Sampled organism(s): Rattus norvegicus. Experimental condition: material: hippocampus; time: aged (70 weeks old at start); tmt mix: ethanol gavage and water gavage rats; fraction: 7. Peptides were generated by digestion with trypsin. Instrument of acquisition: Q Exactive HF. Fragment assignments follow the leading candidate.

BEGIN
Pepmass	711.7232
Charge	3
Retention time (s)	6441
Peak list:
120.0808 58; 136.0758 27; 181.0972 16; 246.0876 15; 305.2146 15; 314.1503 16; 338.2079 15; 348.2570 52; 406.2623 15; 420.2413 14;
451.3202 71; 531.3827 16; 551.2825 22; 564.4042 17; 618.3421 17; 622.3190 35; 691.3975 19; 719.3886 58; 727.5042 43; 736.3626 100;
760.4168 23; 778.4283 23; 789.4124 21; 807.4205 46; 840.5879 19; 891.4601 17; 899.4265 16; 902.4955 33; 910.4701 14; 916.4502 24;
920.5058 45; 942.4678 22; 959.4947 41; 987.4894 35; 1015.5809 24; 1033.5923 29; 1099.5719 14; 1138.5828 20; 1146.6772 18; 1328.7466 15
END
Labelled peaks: 807.4205: y7, 920.5058: y8, 1033.5923: y9, 1146.6772: y10, 420.2413: b1, 551.2825: b2, 622.3190: b3, 736.3626: b4, 916.4502: b6, 987.4894: b7, 789.4124: y7-H2O, 902.4955: y8-H2O, 1015.5809: y9-H2O, 899.4265: b6-NH3, 959.4947: a7, 181.0972: internal PT(-h2o), 305.2146: intact tag
Proposed peptide: (tmtpro)-DMANPT(-h2o)ALLLSAVMMLR
How sure: good
Lower-ranked matches: none found
Monoisotopic mass: 2132.1481 Da
Error: -0.1 ppm
Matched intensity: 47%
Bonds covered: 9 of 16
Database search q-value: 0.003
Protein match: Isocitrate dehydrogenase [NAD] subunit alpha, mitochondrial (Idh3a, Q99NA5)
Taxon: Rattus norvegicus
Precursor neutral mass: 2132.148 Da